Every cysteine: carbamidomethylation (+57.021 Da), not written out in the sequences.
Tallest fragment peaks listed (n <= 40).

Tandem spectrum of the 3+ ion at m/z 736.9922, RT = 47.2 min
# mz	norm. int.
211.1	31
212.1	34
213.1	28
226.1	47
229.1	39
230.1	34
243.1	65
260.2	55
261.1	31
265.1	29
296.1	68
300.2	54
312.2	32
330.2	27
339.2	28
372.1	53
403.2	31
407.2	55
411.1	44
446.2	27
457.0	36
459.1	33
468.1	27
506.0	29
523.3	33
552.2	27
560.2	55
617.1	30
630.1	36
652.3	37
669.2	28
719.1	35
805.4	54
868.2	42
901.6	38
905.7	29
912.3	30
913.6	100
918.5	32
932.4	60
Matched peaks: y2 +LK 260.2, y8 932.4, y11^2 +HFS 652.3, b14^2 868.2, y3-17 330.2
Peptide: DNNNFDWHFSNDLDQSLK
Confidence in the match: highly likely, 90%
Modified residues: none
Chemical formula: C96H133N27O34
Mass error: +1.8 ppm
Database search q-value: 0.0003
Protein match: Uncharacterized protein YhgE (yhgE, P32399)
Protein's organism: Bacillus subtilis
Neutral mass: 2207.955 Da
Stretches of unproven order: D1-W7, H8-S10, N11-D14, Q15-S16, L17-K18

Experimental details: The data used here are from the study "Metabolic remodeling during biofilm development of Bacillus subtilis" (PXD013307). Biological source: Bacillus subtilis subsp. subtilis NCIB 3610 = ATCC 6051 = DSM 10. Sample conditions: strain: NCIB 3610; material: pellicle biofilm cells; time: 32 h. The protease here was trypsin. Which fragmentation method? HCD. MS2 resolution: low (0.5 m/z tolerance).